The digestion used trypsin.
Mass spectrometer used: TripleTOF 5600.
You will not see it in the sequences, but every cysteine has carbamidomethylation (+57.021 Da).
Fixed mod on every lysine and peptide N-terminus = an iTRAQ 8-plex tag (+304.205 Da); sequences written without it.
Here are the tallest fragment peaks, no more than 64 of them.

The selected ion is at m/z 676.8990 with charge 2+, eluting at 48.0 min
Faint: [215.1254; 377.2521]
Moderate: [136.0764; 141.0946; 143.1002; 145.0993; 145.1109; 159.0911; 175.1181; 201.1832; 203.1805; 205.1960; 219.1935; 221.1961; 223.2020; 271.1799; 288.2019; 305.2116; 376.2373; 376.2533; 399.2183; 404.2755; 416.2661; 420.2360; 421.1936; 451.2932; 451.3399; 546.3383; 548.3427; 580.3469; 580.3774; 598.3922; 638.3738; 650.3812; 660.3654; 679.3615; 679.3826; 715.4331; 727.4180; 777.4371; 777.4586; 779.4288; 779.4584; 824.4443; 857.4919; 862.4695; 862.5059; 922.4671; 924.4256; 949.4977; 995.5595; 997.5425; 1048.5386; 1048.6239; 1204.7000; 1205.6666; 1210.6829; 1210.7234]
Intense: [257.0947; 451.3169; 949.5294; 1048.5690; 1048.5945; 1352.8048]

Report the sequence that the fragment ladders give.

The neutral mass is 1351.783 Da for the 2+ precursor at m/z 676.8990.

Start at 19.018 (water plus a proton) and follow the y series from the C-terminus:
y1 175.1181: +156.1003 = R
y2 288.2019: +113.0838 = L/I
y3 416.2661: +128.0642 = Q
y5 715.4331: +299.1670 = a gap that fits L/I + W (order open)
y6 862.5059: +147.0728 = F
y7 949.5294: +87.0235 = S
What remains between the final y ion and the whole peptide (MH+)? 403.26 = V with the terminal +304.21

We read the b series from the N-terminus, starting from a proton (1.007):
b1 404.2755: +403.2682 = V with the terminal +304.21
b3 638.3738: +234.0983 = a gap that fits A + Y, or F + S, or H + P (order open)

That gives VSF[299.1670]QLR; these steps do not settle the rest. Mass does not tell L from I, so L stands for either.

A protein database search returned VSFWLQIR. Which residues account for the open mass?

299.1670 = WL (calculated 299.163)
The whole peptide comes to 1351.792 Da, against 1351.783 measured.

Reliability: confident, 99%
Fragment assignments: 159.0911 (imm(W)), 175.1181 (y1), 271.1799 (y2-NH3), 288.2019 (y2), 305.2116 (cleaved tag), 404.2755 (b1), 416.2661 (y3), 638.3738 (b3), 715.4331 (y5), 862.5059 (y6), 949.5294 (y7), 1048.5690 (b6-NH3), 1352.8048 (precursor)